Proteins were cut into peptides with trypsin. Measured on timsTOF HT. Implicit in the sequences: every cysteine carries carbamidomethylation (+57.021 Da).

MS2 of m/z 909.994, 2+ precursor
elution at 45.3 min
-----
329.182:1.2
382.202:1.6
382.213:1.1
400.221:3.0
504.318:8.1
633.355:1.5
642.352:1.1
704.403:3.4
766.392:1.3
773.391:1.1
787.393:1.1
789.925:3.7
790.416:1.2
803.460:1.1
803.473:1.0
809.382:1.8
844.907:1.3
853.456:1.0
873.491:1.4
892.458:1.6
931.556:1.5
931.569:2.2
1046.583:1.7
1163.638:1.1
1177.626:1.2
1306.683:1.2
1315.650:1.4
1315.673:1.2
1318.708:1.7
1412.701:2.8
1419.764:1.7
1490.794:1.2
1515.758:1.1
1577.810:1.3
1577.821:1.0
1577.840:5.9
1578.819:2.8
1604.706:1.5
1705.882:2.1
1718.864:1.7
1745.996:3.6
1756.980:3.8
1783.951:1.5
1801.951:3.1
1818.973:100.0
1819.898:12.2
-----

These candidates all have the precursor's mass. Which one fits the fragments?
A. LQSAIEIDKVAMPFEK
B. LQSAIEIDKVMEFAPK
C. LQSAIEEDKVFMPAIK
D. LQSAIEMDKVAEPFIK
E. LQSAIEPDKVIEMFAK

LQSAIEMDKVAEPFIK, choice D.

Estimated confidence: very high
Peak assignments: [(504.318, "y4"), (633.355, "y5"), (704.403, "y6"), (803.460, "y7"), (931.556, "y8"), (1046.583, "y9"), (1177.626, "y10"), (1306.683, "y11"), (1419.764, "y12"), (1490.794, "y13"), (1577.821, "y14"), (1705.882, "y15"), (853.456, "y15^2+"), (329.182, "b3"), (400.221, "b4"), (642.352, "b6"), (773.391, "b7"), (1315.650, "b12"), (1412.701, "b13"), (382.213, "b4-18"), (1818.973, "parent")]